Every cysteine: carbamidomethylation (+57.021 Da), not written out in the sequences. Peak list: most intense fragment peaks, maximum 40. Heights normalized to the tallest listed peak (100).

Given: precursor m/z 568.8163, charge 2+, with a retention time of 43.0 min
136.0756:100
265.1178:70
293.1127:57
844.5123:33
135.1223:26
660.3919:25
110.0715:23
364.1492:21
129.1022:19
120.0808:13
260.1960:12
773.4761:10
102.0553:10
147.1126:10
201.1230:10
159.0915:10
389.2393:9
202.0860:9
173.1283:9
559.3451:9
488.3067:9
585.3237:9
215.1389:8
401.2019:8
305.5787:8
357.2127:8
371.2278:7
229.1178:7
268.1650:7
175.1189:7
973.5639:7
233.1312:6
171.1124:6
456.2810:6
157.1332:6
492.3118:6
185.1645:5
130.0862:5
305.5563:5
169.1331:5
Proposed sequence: YEAITAVELK (very strong)
Elemental formula: C52H85N11O17
Monoisotopic mass: 1135.6125 Da
Precursor error: +4.9 ppm
Bond coverage: 9 of 9
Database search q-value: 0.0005
Protein match: Titin (Ttn, A2ASS6)
Protein positions: 2016-2025
Organism: Mus musculus
Neutral mass: 1135.618 Da
Cleavage: one end was not made by the enzyme
Order not fixed by the main ion series: none
Interpreted peaks: immonium E (102.0553); y1-H2O (129.1022); y1-NH3 (130.0862); immonium Y (136.0756); y1 (147.1126); int AV (171.1124); int VE-CO (201.1230); int IT (215.1389); int VE (229.1178); y2 (260.1960); a2 (265.1178); b2 (293.1127); int AITA (357.2127); b3 (364.1492); y3-H2O (371.2278); y3 (389.2393); int TAVE (401.2019); y4 (488.3067); y5 (559.3451); y6 (660.3919); y7 (773.4761); y8 (844.5123); y9 (973.5639)

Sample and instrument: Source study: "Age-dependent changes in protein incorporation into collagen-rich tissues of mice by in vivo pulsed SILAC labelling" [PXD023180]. The sample was taken from Mus musculus. Bone/cartilage: DTT/IAA, 4 M GuHCl, trypsin; plasma and cryomilled skin: urea/SDS extraction, methanol/chloroform precipitation, trypsin; C18 SPE. Nano-LC (50 cm EASY-Spray, 60 min gradient) on Orbitrap Fusion Lumos or Q Exactive HF. Conditions of this sample: treatment: pulsed SILAC heavy lysine diet. Enzyme used for proteolysis: trypsin. Ion dissociation was performed by HCD.